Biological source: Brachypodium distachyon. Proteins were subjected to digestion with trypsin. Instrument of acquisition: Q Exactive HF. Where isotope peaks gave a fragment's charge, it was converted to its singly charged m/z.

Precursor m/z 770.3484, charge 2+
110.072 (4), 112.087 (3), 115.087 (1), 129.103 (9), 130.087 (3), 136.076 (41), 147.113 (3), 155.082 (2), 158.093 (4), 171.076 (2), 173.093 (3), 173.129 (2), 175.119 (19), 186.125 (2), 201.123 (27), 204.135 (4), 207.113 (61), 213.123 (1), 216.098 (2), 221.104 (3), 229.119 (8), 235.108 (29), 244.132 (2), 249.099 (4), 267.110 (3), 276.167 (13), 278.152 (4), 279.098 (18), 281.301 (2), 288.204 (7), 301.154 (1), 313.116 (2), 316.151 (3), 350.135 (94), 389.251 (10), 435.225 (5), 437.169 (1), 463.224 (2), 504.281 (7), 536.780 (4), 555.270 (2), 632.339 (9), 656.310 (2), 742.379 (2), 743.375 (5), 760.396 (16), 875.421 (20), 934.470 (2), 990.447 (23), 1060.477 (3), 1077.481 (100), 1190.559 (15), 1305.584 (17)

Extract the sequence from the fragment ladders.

A neutral mass of 1538.682 Da follows from the precursor at m/z 770.3484 with charge 2+.

y ladder, starting at 19.018 for water plus a proton, read from the C-terminus:
y1 175.119: +156.101 = R
y2 276.167: +101.048 = T
y3 389.251: +113.084 = L/I
y4 504.281: +115.030 = D
y5 632.339: +128.058 = Q
y6 760.396: +128.057 = Q
y7 875.421: +115.025 = D
y8 990.447: +115.026 = D
y9 1077.481: +87.034 = S
y10 1190.559: +113.078 = L/I
y11 1305.584: +115.025 = D
From the end of the y ladder to the whole peptide (MH+): 234.11 = a gap (could be A + Y, or F + S, or H + P, in either order)

The b ladder begins at 1.007 (a proton) and is read from the N-terminus:
b2 235.108: +234.101 = a gap (could be A + Y, or F + S, or H + P, in either order)
b3 350.135: +115.027 = D
b4 463.224: +113.089 = L/I

Reading, N- to C-terminus: (234.101 Da)DLSDDQQDLTR (unresolved stretches are given as masses). Each L may be isoleucine.

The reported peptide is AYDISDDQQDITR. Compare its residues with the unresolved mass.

AY weighs 234.100, for the gap of 234.101.
Its calculated mass is 1538.685 Da, and the precursor gives 1538.682.

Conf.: 0.99
Matched peaks: y1+ 175.119, y2+ 276.167, y3+ 389.251, y4+ 504.281, y5+ 632.339, y6+ 760.396, y7+ 875.421, y8+ 990.447, y9+ 1077.481, y10+ 1190.559, y11+ 1305.584, b2+ 235.108, b3+ 350.135, b4+ 463.224, y1-NH3+ 158.093, y6-H2O+ 742.379, y6-NH3+ 743.375, a2+ 207.113, a4+ 435.225, internal IS-CO 173.129, internal IS 201.123, internal DI 229.119, internal YD 279.098, internal DIS 316.151, R-NH3 immonium 112.087, Y immonium 136.076